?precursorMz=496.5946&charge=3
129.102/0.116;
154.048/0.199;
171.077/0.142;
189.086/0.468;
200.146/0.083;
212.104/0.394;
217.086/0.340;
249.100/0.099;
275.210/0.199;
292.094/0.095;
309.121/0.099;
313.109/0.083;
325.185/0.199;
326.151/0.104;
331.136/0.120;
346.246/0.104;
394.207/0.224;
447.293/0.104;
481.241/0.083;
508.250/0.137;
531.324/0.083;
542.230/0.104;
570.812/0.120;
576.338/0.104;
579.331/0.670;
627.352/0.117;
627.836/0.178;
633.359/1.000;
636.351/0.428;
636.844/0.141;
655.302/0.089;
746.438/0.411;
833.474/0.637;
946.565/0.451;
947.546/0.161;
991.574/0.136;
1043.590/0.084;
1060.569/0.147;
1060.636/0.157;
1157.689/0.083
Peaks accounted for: 275.210 [y2], 346.246 [y3], 447.293 [y4], 576.338 [y5], 633.359 [y6], 746.438 [y7], 833.474 [y8], 946.565 [y9], 579.331 [y11^2+], 636.351 [y12^2+], 217.086 [b2], 542.230 [b5], 655.302 [b6], 129.102 [y1-18], 1043.590 [y10-17], 570.812 [y11-17^2+], 627.352 [y12-18^2+], 627.836 [y12-17^2+], 313.109 [b3-18], 189.086 [a2], 212.104 [NP internal], 325.185 [PNL internal]
Best match: SENPNLSIGETAKK
Confidence in the match: 99%
Next best: none close
Calculated mass: 1486.7627 Da
Explained intensity: 74%
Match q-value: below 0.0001
Stretches of unproven order: S1-E2, P4-N5

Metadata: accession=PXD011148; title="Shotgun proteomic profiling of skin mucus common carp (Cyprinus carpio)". Sample origin: Cyprinus carpio. Protease for the digest: trypsin. Note that the instrument was TripleTOF 5600.